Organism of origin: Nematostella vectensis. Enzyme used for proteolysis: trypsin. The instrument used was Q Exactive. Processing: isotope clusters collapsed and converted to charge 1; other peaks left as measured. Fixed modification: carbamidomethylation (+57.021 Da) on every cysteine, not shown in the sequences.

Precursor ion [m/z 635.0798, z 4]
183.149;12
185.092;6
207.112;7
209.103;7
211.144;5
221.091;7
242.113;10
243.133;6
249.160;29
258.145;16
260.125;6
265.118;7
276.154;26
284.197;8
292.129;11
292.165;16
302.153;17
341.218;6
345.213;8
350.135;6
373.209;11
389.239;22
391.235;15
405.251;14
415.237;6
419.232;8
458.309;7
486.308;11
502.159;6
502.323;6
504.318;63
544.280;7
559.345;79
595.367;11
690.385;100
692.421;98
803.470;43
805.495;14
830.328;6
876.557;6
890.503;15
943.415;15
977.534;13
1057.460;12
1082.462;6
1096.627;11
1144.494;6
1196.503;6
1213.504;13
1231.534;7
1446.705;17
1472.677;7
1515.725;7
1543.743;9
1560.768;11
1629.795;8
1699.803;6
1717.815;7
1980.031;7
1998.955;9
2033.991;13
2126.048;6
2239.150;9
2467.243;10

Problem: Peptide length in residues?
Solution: 22 residues long.

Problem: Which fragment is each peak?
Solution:
y(2) +EK: 276.15
y(3) +L: 389.24
y(4) +L: 502.32
y(5) +G: 559.35
y(6) +M: 690.39
y(7) +L: 803.47
y(8) +S: 890.50
y(9) +S: 977.53
y(18): 2033.99
b(3) +IYK: 405.25
b(4) +V: 504.32
b(13): 1560.77
y(2)-H2O: 258.15
b(4)-H2O: 486.31
b(13)-NH3: 1543.74
b(14)-H2O: 1629.80
b(15)-NH3: 1717.82
a(2): 249.16
int LE: 243.13
int GLL: 284.20
int YK: 292.17
int LMG: 302.15
int YKV: 391.24
int LMGL: 415.24
int PCDE: 502.16

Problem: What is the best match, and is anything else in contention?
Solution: IYKVPCDEKEALNSSLMGLLEK - 0.99

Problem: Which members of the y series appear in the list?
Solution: y2, y3, y4, y5, y6, y7, y8, y9 and y18.